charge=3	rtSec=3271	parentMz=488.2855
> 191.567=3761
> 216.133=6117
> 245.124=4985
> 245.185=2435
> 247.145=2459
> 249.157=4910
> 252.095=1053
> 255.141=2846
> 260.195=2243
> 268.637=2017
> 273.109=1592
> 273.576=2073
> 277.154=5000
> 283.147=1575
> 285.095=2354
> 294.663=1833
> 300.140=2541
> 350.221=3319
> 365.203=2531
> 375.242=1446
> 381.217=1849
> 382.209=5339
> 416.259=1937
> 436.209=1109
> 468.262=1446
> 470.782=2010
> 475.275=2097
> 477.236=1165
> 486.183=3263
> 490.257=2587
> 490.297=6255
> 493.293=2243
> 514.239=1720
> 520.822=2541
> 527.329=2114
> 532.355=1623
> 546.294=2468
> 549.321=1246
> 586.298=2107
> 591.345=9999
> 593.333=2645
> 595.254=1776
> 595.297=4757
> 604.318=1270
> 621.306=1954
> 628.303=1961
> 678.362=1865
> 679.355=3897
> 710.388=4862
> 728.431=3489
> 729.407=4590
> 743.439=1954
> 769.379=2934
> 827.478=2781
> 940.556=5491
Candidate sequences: {"IYFVLVHPIFSK": "90%"}
Calculated mass: 1461.8384 Da
Share of listed intensity explained: 27%
Bonds covered: 5 of 11
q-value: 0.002
Order not shown by the fragments: I1-Y2, F3-V4, V6-H7, P8-I9, F10-K12
Marked peaks:
y3: 381.217
y5: 591.345
y7: 827.478
y8: 940.556
y8 2+: 470.782
b2: 277.154
y2-H2O: 216.133
y6-H2O: 710.388
a2: 249.157

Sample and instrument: Taxon: Arabidopsis thaliana. Sample details: extract: IgG bead affinity purification, in-gel tryptic digest. The peptides come from proteins digested with trypsin. The measurements were made on maXis.